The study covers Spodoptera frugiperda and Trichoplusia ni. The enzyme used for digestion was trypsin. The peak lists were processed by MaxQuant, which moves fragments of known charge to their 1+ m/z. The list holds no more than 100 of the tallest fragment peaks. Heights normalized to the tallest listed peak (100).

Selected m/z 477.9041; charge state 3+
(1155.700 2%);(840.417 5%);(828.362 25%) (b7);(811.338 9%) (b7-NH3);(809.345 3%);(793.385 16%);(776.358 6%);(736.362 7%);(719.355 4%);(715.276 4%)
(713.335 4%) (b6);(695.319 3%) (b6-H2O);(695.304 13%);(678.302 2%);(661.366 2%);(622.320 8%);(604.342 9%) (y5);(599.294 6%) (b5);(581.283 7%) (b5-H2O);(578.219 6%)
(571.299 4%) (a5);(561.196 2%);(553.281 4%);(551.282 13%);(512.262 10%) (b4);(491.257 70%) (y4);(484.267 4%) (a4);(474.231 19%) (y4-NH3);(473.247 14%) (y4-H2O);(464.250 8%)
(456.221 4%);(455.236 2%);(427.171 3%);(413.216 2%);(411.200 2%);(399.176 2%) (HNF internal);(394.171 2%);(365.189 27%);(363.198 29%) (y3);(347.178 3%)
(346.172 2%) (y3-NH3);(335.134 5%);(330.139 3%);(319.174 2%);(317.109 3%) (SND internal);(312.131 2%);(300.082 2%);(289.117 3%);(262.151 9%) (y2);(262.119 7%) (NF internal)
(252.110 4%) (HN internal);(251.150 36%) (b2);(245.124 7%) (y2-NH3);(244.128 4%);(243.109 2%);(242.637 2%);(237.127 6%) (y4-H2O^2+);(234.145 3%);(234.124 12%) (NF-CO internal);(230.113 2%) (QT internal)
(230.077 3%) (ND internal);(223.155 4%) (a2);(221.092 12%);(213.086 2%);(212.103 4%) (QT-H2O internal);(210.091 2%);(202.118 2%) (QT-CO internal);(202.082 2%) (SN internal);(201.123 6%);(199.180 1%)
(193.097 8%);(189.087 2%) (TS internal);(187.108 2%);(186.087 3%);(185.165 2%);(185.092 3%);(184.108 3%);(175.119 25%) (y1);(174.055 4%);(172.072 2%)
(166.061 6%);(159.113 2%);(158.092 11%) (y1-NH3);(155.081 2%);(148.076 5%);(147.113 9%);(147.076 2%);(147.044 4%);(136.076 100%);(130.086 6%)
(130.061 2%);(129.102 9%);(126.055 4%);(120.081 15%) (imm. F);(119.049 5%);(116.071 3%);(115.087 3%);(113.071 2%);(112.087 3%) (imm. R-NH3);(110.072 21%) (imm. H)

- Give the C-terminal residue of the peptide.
  R = arginine.

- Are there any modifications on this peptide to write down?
  No, nothing to report.

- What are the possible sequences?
  LHNFSNDIQTSR
Confidence: almost certain, 99%